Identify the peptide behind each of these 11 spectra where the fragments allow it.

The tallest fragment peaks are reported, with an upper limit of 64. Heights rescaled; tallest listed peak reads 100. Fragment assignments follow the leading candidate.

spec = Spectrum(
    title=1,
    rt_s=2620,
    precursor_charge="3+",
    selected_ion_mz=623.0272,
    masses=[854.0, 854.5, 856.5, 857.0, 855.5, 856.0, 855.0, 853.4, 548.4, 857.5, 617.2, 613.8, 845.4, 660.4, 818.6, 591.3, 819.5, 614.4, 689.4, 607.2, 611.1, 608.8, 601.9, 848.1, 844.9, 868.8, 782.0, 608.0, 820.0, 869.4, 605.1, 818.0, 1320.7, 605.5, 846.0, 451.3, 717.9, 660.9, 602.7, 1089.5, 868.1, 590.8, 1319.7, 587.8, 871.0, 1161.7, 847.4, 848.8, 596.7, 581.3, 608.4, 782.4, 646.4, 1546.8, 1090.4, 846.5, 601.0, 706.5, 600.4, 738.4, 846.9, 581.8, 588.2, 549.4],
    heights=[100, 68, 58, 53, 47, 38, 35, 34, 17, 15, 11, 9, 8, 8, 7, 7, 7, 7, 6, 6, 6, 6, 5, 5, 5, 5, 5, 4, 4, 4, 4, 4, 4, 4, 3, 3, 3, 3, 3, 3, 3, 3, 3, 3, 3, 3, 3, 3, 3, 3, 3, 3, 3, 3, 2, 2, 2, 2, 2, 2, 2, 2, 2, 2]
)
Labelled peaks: 451.3 (y1 +K[+304.2071]); 548.4 (y2 +P); 1161.7 (y8); 581.3 (y8(2+)); 738.4 (y11(2+) +GTR); 706.5 (b4); 1319.7 (b10); 660.4 (b10(2+)); 689.4 (b4-NH3); 617.2 (parent-H2O(3+)); 549.4 (y2 iso1)
Sequences that fit: {"[+304.2071]-SGTRPGPFSQPK[+304.2071]": 0.90}
Modified residues: a TMTpro tag on the N-terminus and a TMTpro tag on K12; Protein match: MICAL-like protein 1 (MICALL1, Q8N3F8); Residues: 227-238; Order not fixed by the main ion series: G2-R4, P5-Q10

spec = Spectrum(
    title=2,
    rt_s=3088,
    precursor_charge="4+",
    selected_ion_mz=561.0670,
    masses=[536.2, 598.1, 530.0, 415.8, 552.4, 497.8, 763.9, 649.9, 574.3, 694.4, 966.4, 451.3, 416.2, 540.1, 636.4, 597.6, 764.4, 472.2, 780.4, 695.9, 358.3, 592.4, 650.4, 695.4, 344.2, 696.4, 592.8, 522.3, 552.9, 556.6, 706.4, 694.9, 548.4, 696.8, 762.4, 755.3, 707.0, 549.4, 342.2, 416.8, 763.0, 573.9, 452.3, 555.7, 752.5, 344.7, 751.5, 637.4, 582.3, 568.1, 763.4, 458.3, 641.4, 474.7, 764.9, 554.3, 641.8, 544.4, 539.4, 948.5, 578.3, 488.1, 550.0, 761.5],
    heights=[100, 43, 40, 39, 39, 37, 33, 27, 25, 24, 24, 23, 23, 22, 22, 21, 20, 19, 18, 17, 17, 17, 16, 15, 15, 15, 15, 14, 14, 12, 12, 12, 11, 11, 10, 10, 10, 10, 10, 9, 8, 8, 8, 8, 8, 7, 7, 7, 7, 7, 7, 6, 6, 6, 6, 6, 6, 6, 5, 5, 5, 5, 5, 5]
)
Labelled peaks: 451.3 (y1 +K[+304.2071]); 522.3 (y2 +A); 636.4 (y3 +N); 751.5 (y4 +D); 592.4 (y5(2+) +K[+304.2071]); 649.9 (y6(2+) +D); 706.4 (y7(2+) +I); 763.9 (y8(2+) +D); 578.3 (b2 +[+304.2071]-SW); 358.3 (b3(2+) +H); 415.8 (b4(2+) +D); 472.2 (b5(2+) +I); 530.0 (b6(2+) +D); 497.8 (b7(3+) +K[+304.2071]); 536.2 (b8(3+) +D); 598.1 (b10(3+) +NA); 556.6 (parent-H2O(4+)); 452.3 (y1 iso1); 637.4 (y3 iso1)
Sequences that fit: {"[+304.2071]-SWHDIDK[+304.2071]DNAK[+304.2071]": 0.99}
Modified residues: a TMTpro tag on the N-terminus, a TMTpro tag on K7 and a TMTpro tag on K11; Protein match: Protein transport protein Sec23A (SEC23A, Q15436); Residues: 312-322; Order not fixed by the main ion series: S1-W2

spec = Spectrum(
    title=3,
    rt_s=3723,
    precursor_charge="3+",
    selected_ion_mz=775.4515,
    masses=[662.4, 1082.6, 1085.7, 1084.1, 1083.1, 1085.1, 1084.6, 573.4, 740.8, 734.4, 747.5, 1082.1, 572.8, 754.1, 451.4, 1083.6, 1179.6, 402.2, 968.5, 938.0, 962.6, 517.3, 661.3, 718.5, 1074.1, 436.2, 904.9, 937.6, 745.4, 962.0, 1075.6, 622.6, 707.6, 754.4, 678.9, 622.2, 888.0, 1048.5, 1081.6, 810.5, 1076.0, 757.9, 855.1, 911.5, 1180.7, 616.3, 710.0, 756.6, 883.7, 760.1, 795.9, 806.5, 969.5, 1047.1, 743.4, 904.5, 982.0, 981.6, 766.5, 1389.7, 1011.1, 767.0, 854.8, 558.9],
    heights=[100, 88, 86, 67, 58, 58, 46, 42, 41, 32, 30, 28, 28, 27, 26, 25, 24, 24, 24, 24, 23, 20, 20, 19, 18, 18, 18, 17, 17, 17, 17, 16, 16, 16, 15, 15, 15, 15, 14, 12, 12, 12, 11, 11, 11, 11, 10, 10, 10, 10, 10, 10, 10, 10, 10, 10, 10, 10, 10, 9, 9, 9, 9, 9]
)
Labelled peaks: 451.4 (y1 +K[+304.2071]); 573.4 (y4(2+) +K[+304.2071]YV); 710.0 (y7(2+) +SAD); 745.4 (y8(2+) +A); 795.9 (y9(2+) +T); 982.0 (y12(2+) +C[+57.0215]LV); 734.4 (b4); 1179.6 (b9); 806.5 (b10(2+) +K[+304.2071]); 888.0 (b11(2+) +Y); 938.0 (b12(2+) +V); 1180.7 (b9 iso1)
Sequences that fit: {"[+304.2071]-GC[+57.0215]LVTASADK[+304.2071]YVK[+304.2071]": 0.90}
Modified residues: a TMTpro tag on the N-terminus, carbamidomethylation on C2, a TMTpro tag on K10 and a TMTpro tag on K13; Protein match: Periodic tryptophan protein 1 homolog (PWP1, Q13610); Residues: 399-411; Order not fixed by the main ion series: C2-V4, S7-D9

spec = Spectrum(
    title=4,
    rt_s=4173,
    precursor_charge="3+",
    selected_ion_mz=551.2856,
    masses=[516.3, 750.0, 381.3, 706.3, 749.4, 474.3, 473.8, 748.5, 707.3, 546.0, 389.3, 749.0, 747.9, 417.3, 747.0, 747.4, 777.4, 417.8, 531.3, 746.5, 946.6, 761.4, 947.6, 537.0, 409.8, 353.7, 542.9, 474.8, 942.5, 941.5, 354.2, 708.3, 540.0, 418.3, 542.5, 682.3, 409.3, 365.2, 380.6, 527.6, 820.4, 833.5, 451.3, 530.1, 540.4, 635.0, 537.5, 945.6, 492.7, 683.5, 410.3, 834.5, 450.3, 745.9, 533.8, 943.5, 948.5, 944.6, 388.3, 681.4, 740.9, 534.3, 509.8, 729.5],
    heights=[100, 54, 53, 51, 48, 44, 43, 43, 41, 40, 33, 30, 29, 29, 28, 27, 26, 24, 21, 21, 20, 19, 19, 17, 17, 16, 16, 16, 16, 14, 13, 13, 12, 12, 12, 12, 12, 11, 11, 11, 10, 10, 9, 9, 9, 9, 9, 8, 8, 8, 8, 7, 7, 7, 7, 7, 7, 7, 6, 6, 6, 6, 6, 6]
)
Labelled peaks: 706.3 (y5); 353.7 (y5(2+)); 833.5 (b5); 417.3 (b5(2+)); 946.6 (b6 +L); 474.3 (b6(2+)); 682.3 (b9(2+) +PC[+57.0215]C[+57.0215])
Sequences that fit: {"[+304.2071]-AC[+57.0215]LALLPC[+57.0215]C[+57.0215]NR": 0.60}

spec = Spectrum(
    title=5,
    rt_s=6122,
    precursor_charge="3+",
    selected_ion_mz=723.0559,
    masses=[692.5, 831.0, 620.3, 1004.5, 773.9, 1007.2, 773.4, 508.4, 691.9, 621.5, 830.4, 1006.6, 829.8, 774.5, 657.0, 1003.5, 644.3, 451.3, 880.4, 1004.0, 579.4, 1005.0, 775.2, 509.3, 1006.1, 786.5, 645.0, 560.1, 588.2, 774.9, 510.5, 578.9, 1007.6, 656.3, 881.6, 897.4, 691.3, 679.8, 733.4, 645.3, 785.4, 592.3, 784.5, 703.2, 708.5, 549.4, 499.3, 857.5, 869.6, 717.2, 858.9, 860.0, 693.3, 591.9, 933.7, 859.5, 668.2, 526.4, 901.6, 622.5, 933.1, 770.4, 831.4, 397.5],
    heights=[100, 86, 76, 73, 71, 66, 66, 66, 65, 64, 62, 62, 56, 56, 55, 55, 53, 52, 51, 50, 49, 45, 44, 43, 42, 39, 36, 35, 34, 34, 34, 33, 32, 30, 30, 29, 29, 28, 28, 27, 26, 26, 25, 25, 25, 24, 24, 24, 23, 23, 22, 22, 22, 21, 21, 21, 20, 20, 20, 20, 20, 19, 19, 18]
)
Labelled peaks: 620.3 (y5); 733.4 (y6 +I); 880.4 (y7 +F); 549.4 (b2 +[+304.2071]-MI); 703.2 (b4 +PG); 901.6 (b6 +VV); 588.2 (b9(2+) +DTG); 644.3 (b10(2+) +L); 897.4 (b14(2+)); 784.5 (b5-H2O); 717.2 (parent-H2O(3+))
Sequences that fit: {"[+304.2071]-MIPGVVDTGLFINMAER": 0.90}
Modified residues: a TMTpro tag on the N-terminus; Protein match: Ribose-5-phosphate isomerase (RPIA, P49247); Residues: 277-293; Order not fixed by the main ion series: M1-I2, P3-G4, D7-G9, N13-M14, A15-R17

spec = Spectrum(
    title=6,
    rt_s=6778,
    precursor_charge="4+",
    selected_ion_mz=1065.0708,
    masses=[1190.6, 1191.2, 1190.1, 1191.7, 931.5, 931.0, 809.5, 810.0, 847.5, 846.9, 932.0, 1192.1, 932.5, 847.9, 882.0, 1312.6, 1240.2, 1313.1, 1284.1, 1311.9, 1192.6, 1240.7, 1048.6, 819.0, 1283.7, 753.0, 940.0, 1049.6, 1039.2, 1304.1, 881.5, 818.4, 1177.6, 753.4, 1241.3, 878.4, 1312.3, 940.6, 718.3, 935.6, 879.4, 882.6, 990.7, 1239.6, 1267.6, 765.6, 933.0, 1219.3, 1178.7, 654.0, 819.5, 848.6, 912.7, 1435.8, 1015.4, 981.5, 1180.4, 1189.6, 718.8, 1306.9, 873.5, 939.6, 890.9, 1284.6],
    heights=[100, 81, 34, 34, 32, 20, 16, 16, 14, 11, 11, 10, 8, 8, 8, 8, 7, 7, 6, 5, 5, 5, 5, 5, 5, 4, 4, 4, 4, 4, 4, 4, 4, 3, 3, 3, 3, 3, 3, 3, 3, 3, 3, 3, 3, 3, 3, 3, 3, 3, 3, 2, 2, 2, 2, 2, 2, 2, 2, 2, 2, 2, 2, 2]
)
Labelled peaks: 1190.6 (y21(2+)); 1239.6 (y22(2+) +V); 1311.9 (y24(2+) +GS); 765.6 (b4); 878.4 (b5 +L); 935.6 (b6 +G); 1048.6 (b7 +L); 1177.6 (b8 +E); 1435.8 (b10 +EE); 846.9 (b13(2+) +SLG); 1049.6 (b7 iso1); 1178.7 (b8 iso1)
Sequences that fit: {"[+304.2071]-FVDVLGLEEESLGSVPAPAC[+57.0215]ALLLLFPLTAQHENFR": 0.90}
Modified residues: a TMTpro tag on the N-terminus and carbamidomethylation on C20; Protein match: Ubiquitin carboxyl-terminal hydrolase isozyme L1 (UCHL1, P09936); Residues: 28-63; Order not fixed by the main ion series: F1-V4, S11-L12, P16-R36

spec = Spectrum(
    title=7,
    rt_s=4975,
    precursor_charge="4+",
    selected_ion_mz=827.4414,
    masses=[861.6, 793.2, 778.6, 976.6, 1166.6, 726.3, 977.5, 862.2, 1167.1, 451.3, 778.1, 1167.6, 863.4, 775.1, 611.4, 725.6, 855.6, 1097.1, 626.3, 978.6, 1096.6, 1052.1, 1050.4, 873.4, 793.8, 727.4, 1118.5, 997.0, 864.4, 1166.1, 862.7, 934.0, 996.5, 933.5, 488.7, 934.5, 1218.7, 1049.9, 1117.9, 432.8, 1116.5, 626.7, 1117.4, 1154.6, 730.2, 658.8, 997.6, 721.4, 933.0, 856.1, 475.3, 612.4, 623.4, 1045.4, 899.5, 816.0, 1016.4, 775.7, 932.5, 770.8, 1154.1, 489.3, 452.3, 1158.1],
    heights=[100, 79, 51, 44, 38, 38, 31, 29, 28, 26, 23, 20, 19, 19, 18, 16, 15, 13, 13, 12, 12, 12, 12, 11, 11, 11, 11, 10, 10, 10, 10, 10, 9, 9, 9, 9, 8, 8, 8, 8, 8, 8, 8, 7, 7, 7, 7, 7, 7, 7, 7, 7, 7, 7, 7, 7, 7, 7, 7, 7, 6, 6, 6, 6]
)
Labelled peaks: 451.3 (y1 +K[+304.2071]); 611.4 (y2 +C[+57.0215]); 726.3 (y3 +D); 873.4 (y4 +F); 1116.5 (y6 +DQ); 933.0 (y10(2+)); 1117.9 (y13(2+) +EIQ); 1166.6 (y14(2+) +P); 778.1 (y14(3+)); 475.3 (b2 +[+304.2071]-AV); 976.6 (b6); 1096.6 (b14(2+)); 996.5 (y11(2+) or b12(2+)); 452.3 (y1 iso1); 612.4 (y2 iso1); 727.4 (y3 iso1); 977.5 (b6 iso1)
Sequences that fit: {"[+304.2071]-AVMEQIPEIQK[+304.2071]DSLDQFDC[+57.0215]K[+304.2071]": 0.99}
Modified residues: a TMTpro tag on the N-terminus, a TMTpro tag on K11, carbamidomethylation on C19 and a TMTpro tag on K20; Protein match: Exportin-5 (XPO5, Q9HAV4); Residues: 1113-1132; Order not fixed by the main ion series: A1-V2, M3-I6, E8-Q10, K11-L14, D15-Q16

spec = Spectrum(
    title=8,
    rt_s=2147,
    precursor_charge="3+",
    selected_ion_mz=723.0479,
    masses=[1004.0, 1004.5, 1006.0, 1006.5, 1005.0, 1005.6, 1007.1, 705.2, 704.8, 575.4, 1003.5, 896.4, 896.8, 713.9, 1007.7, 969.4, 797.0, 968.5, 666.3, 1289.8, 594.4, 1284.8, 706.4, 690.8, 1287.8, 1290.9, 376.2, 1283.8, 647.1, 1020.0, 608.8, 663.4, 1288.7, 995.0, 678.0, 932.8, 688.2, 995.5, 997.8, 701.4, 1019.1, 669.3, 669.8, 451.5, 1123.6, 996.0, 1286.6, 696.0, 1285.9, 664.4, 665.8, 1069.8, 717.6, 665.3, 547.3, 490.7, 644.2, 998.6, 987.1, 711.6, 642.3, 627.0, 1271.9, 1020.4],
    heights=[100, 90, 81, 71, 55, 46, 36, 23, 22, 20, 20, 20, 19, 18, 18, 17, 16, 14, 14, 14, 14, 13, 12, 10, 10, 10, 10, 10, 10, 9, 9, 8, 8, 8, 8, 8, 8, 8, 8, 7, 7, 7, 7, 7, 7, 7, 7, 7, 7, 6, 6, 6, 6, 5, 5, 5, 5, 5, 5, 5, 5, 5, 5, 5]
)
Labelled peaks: 451.5 (y1 +K[+304.2071]); 666.3 (y3 +SQ); 797.0 (y12(2+)); 896.4 (y15(2+) +AGA); 376.2 (b1 +[+304.2071]-A); 575.4 (b4 +AGA); 594.4 (b10(2+)); 1284.8 (b11 +P); 1285.9 (b11 iso1)
Sequences that fit: {"[+304.2071]-AAGAPGAAC[+57.0215]RPGC[+57.0215]SQK[+304.2071]": 0.90}
Modified residues: a TMTpro tag on the N-terminus, carbamidomethylation on C9, carbamidomethylation on C13 and a TMTpro tag on K16; Protein match: Protein phosphatase 1 regulatory subunit 3D (PPP1R3D, O95685); Residues: 85-100; Order not fixed by the main ion series: A2-A4, P5-R10, G12-C13, S14-Q15

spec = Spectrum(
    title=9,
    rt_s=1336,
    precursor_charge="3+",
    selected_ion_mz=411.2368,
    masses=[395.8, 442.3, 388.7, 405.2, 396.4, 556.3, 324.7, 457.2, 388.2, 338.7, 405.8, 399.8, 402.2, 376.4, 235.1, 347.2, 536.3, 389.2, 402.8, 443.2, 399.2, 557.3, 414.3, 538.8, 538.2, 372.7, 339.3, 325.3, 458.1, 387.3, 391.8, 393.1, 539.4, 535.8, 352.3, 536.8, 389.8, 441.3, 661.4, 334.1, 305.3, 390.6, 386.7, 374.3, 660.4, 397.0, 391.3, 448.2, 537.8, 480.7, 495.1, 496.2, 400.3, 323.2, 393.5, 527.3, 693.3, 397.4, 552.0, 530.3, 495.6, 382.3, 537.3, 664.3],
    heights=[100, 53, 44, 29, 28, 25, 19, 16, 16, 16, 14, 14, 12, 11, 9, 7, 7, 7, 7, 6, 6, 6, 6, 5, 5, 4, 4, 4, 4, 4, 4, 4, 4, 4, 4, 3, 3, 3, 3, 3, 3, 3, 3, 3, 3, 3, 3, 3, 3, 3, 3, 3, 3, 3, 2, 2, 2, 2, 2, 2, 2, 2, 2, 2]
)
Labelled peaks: 457.2 (y4); 556.3 (y5 +V); 693.3 (y6 +H); 395.8 (y7(2+) +P); 442.3 (b1 +[+304.2071]-H); 388.2 (b4(2+) +PHV); 338.7 (b3(2+) or y6-NH3(2+)); 405.2 (parent-H2O(3+)); 443.2 (b1 iso1); 458.1 (y4 iso1); 557.3 (y5 iso1)
Sequences that fit: {"[+304.2071]-HPHVANPR": 0.99}
Modified residues: a TMTpro tag on the N-terminus; Protein match: PCI domain-containing protein 2 (PCID2, Q5JVF3); Residues: 33-40; Order not fixed by the main ion series: A5-R8

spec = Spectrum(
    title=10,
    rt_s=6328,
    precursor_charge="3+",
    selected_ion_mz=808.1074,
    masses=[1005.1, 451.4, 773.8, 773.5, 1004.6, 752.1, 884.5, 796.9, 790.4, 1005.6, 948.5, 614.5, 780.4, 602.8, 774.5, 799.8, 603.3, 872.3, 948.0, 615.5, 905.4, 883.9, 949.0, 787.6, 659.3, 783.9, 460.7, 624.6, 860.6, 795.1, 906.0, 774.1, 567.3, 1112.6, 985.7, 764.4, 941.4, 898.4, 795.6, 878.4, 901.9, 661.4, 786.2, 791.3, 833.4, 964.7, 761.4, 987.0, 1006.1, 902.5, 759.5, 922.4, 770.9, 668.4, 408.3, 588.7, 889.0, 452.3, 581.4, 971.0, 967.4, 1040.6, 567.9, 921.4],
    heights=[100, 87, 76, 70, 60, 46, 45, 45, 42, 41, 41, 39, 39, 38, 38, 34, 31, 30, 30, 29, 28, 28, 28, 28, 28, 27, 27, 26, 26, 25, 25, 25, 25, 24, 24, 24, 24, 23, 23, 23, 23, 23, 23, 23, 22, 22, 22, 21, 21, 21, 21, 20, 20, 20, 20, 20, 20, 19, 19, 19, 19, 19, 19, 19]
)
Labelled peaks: 451.4 (y1 +K[+304.2071]); 614.5 (y2 +Y); 902.5 (y4 +QC[+57.0215]); 759.5 (y9(2+)); 872.3 (y11(2+) +IL); 624.6 (b8(2+)); 884.5 (y4-H2O); 661.4 (b3-H2O); 752.1 (b10-H2O(2+)); 905.4 (b5 or b12(2+))
Sequences that fit: {"[+304.2071]-FLNILDQVC[+57.0215]IQC[+57.0215]YK[+304.2071]": 0.90}
Modified residues: a TMTpro tag on the N-terminus, carbamidomethylation on C9, carbamidomethylation on C12 and a TMTpro tag on K14; Protein match: Terminal uridylyltransferase 7 (TUT7, Q5VYS8); Residues: 997-1010; Order not fixed by the main ion series: F1-N3, D6-V8, C9-I10, Q11-C12

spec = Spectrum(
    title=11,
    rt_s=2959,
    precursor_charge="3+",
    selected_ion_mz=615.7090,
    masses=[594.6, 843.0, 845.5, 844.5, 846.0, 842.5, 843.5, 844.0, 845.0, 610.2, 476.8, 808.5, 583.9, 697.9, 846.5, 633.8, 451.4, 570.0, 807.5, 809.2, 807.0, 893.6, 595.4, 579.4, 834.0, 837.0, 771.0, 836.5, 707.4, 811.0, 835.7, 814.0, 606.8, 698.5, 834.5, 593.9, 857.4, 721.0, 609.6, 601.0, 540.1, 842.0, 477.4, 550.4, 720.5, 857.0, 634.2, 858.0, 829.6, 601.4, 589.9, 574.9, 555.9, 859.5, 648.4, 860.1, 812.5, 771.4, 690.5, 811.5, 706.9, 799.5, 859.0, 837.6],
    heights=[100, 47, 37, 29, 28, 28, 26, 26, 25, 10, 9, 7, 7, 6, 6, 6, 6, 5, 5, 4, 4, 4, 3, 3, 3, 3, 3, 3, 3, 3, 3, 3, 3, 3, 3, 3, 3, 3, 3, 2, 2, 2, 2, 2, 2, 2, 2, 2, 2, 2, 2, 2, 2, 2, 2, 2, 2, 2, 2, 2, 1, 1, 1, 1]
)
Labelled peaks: 451.4 (y1 +K[+304.2071]); 579.4 (y2 +Q); 707.4 (y3 +Q); 893.6 (y4 +W); 476.8 (b4(2+)); 610.2 (parent-H2O(3+))
Sequences that fit: {"[+304.2071]-TK[+304.2071]GGWQQK[+304.2071]": 0.90}
Modified residues: a TMTpro tag on the N-terminus, a TMTpro tag on K2 and a TMTpro tag on K8; Protein match: Translocation protein SEC63 homolog (SEC63, Q9UGP8); Residues: 509-516; Order not fixed by the main ion series: T1-G4

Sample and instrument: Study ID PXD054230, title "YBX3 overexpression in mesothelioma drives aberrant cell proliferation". The analysed material came from Homo sapiens. The study examines changes in RNA-binding proteins in malignant pleural mesothelioma using orthogonal organic phase separation (OOPS). Interfaces (RNA-bound proteins) and inputs (total proteome) of three patient-derived mesothelioma cell lines and healthy primary control cells grown under standard conditions were TMT-multiplexed and analysed, with each deposited result covering all cell lines. Recorded for this sample: material: cultured cells; mixed conditions: mesothelioma patient-derived cell lines 7T, 8T, 13T and healthy primary control cells. Peptides were produced with trypsin as the protease. Instrument: Orbitrap Fusion Lumos, CID. Fragment m/z values are accurate only to about 0.5.